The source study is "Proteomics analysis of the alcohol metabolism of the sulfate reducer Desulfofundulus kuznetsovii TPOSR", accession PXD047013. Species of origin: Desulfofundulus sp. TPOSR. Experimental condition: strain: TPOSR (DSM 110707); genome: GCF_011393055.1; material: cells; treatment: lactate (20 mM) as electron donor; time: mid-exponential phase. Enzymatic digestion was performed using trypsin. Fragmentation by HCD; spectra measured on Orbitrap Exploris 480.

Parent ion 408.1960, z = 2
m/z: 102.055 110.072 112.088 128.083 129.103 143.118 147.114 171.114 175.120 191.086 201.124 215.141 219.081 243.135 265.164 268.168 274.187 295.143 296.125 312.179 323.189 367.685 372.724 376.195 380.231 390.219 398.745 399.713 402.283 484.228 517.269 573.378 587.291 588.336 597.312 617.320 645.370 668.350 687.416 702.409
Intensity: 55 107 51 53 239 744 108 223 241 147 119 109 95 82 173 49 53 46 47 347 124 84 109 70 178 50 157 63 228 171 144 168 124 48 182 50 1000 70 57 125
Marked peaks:
ion	m/z
y1+	175.120
y2+	312.179
y4+	484.228
y5+	597.312
y6+	668.350
b2+	219.081
b3-CH4SO+	268.168
a2+	191.086
parent-CH4SO++	376.195
H immonium	110.072
R-NH3 immonium	112.088
Top candidate: M[+15.9949]ALGDHR (near certain, 99%)
Modifications: oxidation on M1
Chemical formula: C32H54N12O11S
Theoretical neutral mass: 814.3756 Da
Matched intensity: 24%
Backbone bonds with an ion: 5 of 6
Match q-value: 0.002
Precursor neutral mass: 814.377 Da
Stretches of unproven order: G4-D5